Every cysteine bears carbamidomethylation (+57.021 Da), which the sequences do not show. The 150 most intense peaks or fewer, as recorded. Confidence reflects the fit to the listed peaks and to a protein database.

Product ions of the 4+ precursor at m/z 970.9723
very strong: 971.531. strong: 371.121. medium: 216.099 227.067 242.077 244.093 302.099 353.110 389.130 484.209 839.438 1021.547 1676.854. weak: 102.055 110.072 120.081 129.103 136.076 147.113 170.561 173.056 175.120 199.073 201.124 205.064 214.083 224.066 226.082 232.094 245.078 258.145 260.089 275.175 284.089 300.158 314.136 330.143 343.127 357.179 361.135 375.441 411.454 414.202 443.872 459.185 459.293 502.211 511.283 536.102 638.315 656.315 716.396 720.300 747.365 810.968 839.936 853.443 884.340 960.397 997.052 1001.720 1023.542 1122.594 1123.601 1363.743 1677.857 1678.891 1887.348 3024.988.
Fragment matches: 147.11 (y1 +K) | 275.18 (y2 +Q) | 459.29 (y4 +AL) | 716.40 (y6 +QE) | 853.44 (y7 +H) | 1021.55 (y9 +PA) | 511.28 (y9++) | 1122.59 (y10 +T) | 1363.74 (y13 +GAL) | 1676.85 (y16 +PTD) | 245.08 (b2 +[+42.0106]-SD) | 302.10 (b3 +G) | 389.13 (b4 +S) | 502.21 (b5 +I) | 960.40 (b9) | 129.10 (y1-H2O) | 258.15 (y2-NH3) | 227.07 (b2-H2O) | 284.09 (b3-H2O) | 371.12 (b4-H2O) | 484.21 (b5-H2O) | 102.06 (a1) | 361.14 (a4) | 173.06 (int(DG)) | 201.12 (int(SI)) | 205.06 (int(GM[+15.9949])) | 216.10 (int(SQ)) | 226.08 (int(NE-H2O)) | 242.08 (int(DGS-H2O)) | 244.09 (int(NE)) | 260.09 (int(DGS)) | 300.16 (int(IDA)) | 314.14 (int(PTD)) | 330.14 (int(SQN)) | 357.18 (int(NEI)) | 459.19 (int(SQNE)) | 110.07 (immonium H) | 1123.60 (y10 isotope) | 1677.86 (y16 isotope)
Top hit: [+42.0106]-SDGSISQNEIDALLSGM[+15.9949]GGSAGVPTDGALTPAHQEALQK, 90%
Theoretical neutral mass: 3879.8433 Da
Error: +4.3 ppm
Share of listed intensity explained: 54%
Backbone bonds with an ion: 14 of 38
From protein: Flagellar motor switch protein FliN (HMPREF9195_01569, A0AA87NQ02)
Protein positions: 2-40
Order not shown by the fragments: S1-D2, S6-E9, I10-V23, P24-D26, G27-L29, P31-A32, Q34-E35, A36-L37

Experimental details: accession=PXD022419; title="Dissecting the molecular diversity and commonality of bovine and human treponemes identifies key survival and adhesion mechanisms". Conditions of this sample: material: cell pellet. Protein cleavage by trypsin. Mass spectrometer: Q Exactive.